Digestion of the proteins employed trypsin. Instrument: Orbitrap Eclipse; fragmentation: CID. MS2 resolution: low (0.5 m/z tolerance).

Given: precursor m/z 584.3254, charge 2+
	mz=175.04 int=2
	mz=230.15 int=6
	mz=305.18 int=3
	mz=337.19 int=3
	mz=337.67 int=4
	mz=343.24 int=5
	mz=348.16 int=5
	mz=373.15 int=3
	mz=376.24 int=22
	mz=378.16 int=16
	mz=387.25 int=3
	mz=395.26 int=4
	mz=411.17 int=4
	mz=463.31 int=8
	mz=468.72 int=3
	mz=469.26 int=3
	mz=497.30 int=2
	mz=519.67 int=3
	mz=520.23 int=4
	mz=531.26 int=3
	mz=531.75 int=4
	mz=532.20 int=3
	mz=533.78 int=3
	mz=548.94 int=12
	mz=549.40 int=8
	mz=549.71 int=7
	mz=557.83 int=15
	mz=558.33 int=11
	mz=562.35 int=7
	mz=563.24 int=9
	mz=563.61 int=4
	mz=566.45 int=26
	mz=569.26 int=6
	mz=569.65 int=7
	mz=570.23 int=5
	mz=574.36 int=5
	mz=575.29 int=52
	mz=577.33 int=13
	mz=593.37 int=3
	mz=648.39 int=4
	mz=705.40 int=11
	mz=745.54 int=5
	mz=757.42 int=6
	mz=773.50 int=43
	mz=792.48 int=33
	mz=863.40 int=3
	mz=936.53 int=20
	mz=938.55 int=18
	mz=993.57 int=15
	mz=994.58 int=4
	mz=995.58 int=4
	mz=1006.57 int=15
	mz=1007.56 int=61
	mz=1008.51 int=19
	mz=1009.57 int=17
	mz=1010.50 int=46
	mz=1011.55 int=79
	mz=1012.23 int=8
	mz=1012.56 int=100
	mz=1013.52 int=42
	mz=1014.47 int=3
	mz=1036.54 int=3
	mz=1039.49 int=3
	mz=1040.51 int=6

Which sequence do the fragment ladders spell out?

The precursor sits at m/z 584.3254 with charge 2+, so the neutral mass is 1166.636 Da.

y ladder as read from the C-terminus, with water plus a proton (19.018) as the base:
y1 175.04: +156.02 = R
y3 395.26: +220.22 = possibly G + Y
y 648.39: +253.13 = possibly P + R
y 705.40: +57.01 = G
y 792.48: +87.08 = S
End of the y ladder to MH+: 375.16 = A with the terminal +304.21

b-ion ladder, read starting at the N-terminus, from a single proton (1.007):
b1 376.24: +375.23 = A with the terminal +304.21
b2 463.31: +87.07 = S
b3 520.23: +56.92 = G
b4 577.33: +57.10 = G
b6 773.50: +196.17 = possibly P + V
b7 936.53: +163.03 = Y
b8 993.57: +57.04 = G
Whole peptide (MH+, less water) minus the last b ion: 156.06 = R

Combined: [TMTpro]-ASGG(196.17 Da)YGR. These steps give only the mass of each gap.

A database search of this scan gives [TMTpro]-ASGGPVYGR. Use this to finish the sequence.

The gap of 196.17 is PV, calculated 196.121.
Its calculated mass is 1166.637 Da, and the precursor gives 1166.636.

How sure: 99%
Fragment ions: 175.04: y1; 395.26: y3; 648.39: y6; 705.40: y7; 792.48: y8; 376.24: b1; 463.31: b2; 520.23: b3; 577.33: b4; 773.50: b6; 936.53: b7; 993.57: b8; 378.16: y3-NH3; 574.36: y5-NH3; 549.40: a4; 575.29: parent-H2O(2+); 994.58: b8 iso1